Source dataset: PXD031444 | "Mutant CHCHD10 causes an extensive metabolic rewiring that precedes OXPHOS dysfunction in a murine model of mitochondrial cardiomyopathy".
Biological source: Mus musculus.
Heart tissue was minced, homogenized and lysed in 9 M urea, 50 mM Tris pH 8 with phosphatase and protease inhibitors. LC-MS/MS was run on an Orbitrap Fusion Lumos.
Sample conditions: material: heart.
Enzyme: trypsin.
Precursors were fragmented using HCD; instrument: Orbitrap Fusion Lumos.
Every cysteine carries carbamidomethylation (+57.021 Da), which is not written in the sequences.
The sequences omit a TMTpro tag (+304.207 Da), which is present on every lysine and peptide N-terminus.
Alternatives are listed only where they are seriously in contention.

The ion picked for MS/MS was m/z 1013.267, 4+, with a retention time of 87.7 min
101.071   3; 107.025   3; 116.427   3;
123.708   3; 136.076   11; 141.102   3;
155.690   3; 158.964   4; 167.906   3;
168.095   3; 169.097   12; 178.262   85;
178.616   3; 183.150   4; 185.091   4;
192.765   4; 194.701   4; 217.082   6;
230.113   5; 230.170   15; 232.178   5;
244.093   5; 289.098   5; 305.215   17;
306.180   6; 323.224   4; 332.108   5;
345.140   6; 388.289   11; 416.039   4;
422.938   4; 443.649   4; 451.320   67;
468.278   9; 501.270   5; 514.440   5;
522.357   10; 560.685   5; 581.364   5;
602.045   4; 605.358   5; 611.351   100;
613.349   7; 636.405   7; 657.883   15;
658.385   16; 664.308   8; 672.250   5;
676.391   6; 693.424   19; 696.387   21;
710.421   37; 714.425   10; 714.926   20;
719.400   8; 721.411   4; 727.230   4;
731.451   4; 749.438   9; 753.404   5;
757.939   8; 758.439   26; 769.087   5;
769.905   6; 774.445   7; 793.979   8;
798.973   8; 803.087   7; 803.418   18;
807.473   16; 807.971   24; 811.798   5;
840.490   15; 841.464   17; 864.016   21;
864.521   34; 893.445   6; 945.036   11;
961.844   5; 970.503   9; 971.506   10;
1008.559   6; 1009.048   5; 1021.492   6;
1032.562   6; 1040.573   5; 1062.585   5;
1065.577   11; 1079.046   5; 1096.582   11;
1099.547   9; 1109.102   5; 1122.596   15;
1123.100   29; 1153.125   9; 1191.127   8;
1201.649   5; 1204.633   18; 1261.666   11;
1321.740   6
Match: YLDGEKLSVLCQDNYLTQDSEEMVCK (high, 99%)
Modifications: only the fixed ones | Theoretical neutral mass: 4049.0253 Da | Share of listed intensity explained: 48% | Bond coverage: 17 of 25 | Organism: Mus musculus | Measured neutral mass: 4049.039 Da
Peak identities: 101.07: imm. Q, 136.08: imm. Y, 305.22: intact tag, 306.18: y2++, 332.11: internal DSE, 345.14: internal TQD, 451.32: y1, 468.28: b1, 581.36: b2, 611.35: y2, 657.88: b6++, 658.39: b6++ 13C, 696.39: b3, 710.42: y3, 714.43: b7++, 753.40: b4, 757.94: b8++, 807.47: b9++, 807.97: b9++ 13C, 841.46: y4, 864.02: b10++, 864.52: b10++ 13C, 970.50: y5, 971.51: y5 13C, 1065.58: b13++, 1099.55: y6, 1122.60: b14++, 1123.10: b14++ 13C